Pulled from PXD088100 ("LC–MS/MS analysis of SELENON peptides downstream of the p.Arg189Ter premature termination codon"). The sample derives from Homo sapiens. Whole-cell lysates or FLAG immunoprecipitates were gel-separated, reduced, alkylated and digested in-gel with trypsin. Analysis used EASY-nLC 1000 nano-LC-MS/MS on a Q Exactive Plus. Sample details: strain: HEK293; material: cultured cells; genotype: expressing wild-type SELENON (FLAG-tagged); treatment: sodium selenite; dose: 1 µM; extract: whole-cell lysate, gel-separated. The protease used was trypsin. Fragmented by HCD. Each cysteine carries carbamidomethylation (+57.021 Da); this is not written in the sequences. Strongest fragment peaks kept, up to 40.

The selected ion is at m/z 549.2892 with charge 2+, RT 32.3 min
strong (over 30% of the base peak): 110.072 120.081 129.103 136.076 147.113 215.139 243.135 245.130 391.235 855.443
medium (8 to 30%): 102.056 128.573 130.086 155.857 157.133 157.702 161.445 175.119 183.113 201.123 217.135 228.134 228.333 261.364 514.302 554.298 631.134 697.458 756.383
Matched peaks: 147.113 y1, 391.235 y3, 554.298 y4, 756.383 y6, 855.443 y7, 243.135 b2, 129.103 y1-H2O, 130.086 y1-NH3, 215.139 a2, 217.135 int(PF-CO), 245.130 int(PF), 102.056 immonium E, 120.081 immonium F, 136.076 immonium Y
Proposed peptides:
- LEVAMYPFK, 0.99
PTMs: none | Monoisotopic mass: 1096.5627 Da | Share of listed intensity explained: 71% | Bonds covered: 5 of 8 | Source protein: Selenoprotein N (SELENON, Q9NZV5) | Position in protein: 418-426 | Observed mass: 1096.564 Da | Order not fixed by the main ion series: L1-E2, A4-M5, P7-F8